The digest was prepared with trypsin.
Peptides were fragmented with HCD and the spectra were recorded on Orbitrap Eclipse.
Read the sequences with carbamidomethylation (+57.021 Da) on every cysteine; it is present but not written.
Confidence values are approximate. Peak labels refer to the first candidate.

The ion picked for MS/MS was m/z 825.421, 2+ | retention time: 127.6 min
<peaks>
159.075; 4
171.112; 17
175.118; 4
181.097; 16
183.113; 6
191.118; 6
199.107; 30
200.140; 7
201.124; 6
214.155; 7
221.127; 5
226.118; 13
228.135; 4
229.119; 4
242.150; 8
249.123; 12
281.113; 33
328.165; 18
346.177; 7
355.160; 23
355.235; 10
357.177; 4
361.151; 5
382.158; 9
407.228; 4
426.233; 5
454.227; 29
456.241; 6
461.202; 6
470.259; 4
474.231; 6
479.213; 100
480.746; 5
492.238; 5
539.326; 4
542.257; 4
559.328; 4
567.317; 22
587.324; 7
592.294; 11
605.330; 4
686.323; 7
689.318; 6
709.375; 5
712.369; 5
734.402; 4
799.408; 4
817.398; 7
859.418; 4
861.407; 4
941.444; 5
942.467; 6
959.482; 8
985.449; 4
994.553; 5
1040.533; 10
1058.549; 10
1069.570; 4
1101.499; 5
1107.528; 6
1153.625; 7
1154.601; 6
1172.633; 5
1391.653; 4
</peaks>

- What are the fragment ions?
  171.112 = internal PT-CO, 181.097 = internal PT-H2O, 183.113 = internal IS-H2O, 199.107 = internal PT, 201.124 = internal IS, 214.155 = a2, 221.127 = internal TF-CO, 226.118 = internal PQ, 229.119 = internal EV, 242.150 = b2, 249.123 = internal TF, 281.113 = y2, 328.165 = internal PTF-H2O, 346.177 = internal PTF, 355.160 = internal PQE, 355.235 = b3, 357.177 = internal QEV, 382.158 = y3, 454.227 = internal PQEV, 461.202 = y4-H2O, 470.259 = internal QEVI, 479.213 = y4, 587.324 = b5-H2O, 592.294 = y5, 605.330 = b5, 959.482 = b8, 1040.533 = b9-H2O, 1058.549 = b9, 1153.625 = b10-H2O, 1154.601 = b10-NH3

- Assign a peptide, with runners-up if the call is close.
  QLISYPQEVIPTFD (confident)

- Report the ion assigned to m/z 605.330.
  Identity of m/z 605.330: b5 - the first 5 residues (QLISY), charge 1+.

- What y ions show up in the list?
  y2, y3, y4 and y5.

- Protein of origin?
  DNA replication licensing factor MCM4 (H671_4g12056, A0A061I3T5), residues 253 to 266 (shared; other genes: 1).

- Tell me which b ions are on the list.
  b2, b3, b5, b8 and b9.